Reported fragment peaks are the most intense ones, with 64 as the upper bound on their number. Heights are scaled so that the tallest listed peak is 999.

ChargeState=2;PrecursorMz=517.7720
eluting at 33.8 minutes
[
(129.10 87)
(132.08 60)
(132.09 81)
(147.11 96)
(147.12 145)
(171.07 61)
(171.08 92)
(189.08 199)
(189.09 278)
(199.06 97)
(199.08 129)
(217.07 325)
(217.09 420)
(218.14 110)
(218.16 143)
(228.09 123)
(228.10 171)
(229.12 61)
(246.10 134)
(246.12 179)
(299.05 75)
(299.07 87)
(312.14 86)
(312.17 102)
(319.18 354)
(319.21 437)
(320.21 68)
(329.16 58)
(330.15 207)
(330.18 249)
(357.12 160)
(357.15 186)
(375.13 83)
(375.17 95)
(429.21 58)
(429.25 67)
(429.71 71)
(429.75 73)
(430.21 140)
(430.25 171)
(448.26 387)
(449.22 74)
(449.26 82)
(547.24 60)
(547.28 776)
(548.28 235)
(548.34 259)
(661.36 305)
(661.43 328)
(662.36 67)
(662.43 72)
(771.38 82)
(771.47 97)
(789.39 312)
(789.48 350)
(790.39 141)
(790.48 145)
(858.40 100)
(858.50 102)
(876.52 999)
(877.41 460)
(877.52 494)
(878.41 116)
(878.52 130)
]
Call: SASEIVETAK, 0.99
Mods: none | Chemical formula: C43H75N11O18 | Intensity explained: 44% | Backbone bonds with an ion: 7 of 9 | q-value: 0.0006 | Observed mass: 1033.529 Da | Order not fixed by the main ion series: S1-A2, T8-A9
Explained peaks: y8 at 876.52, y5 at 547.28, y8 iso1 at 877.41, y3 at 319.21, y4 at 448.26, y7 at 789.48, y5 iso1 at 548.28, b4-H2O at 357.15, b3 at 246.12, y4-H2O at 430.25, b3-H2O at 228.10, y1 at 147.12, y7 iso1 at 790.39, y2 or a3 at 218.14, y8-H2O at 858.50, y7-H2O at 771.47, b4 at 375.17, y1-H2O at 129.10, y4 iso1 at 449.22, y8-H2O++ at 429.75

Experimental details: Enzyme: trypsin. The measurements were made on Orbitrap Fusion Lumos. Fragments were measured at unit resolution, so match them within 0.5 m/z.